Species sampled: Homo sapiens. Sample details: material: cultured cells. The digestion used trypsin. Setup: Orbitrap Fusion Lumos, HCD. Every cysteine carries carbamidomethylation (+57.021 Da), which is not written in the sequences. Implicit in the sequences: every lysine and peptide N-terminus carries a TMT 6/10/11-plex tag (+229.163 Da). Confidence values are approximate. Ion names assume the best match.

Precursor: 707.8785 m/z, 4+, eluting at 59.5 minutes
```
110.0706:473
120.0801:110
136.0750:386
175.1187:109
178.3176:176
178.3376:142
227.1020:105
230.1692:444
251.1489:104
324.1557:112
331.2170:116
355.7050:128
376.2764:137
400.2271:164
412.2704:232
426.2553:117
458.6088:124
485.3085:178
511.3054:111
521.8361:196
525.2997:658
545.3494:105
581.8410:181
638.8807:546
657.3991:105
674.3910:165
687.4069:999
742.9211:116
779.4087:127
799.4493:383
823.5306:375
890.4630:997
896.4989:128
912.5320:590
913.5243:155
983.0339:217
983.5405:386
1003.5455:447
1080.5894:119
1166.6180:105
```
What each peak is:
175.1187,y1 +R
823.5306,y5
412.2704,y5^2+
638.8807,y9^2+
426.2553,y9^3+
687.4069,y10^2+ +P
458.6088,y10^3+
331.2170,b1 +T
545.3494,b3 +LT
674.3910,b4 +E
890.4630,b6 +TD
1003.5455,b7 +L
1166.6180,b8 +Y
581.8410,y8-NH3^2+
742.9211,y11-H2O^2+
227.1020,internal EP
324.1557,internal EPP
136.0750,immonium Y
230.1692,intact tag
First choice: TLTETDLYCEPPEVQPPPKR
P(correct): 0.99
Chemical formula: C120[13C]8H204N28[15N]2O39S; Intensity explained: 55%; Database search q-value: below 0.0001; Species: Homo sapiens; Residues whose order the peaks leave open: L2-T3, T5-D6, C9-E10, P12-Q15, P16-K19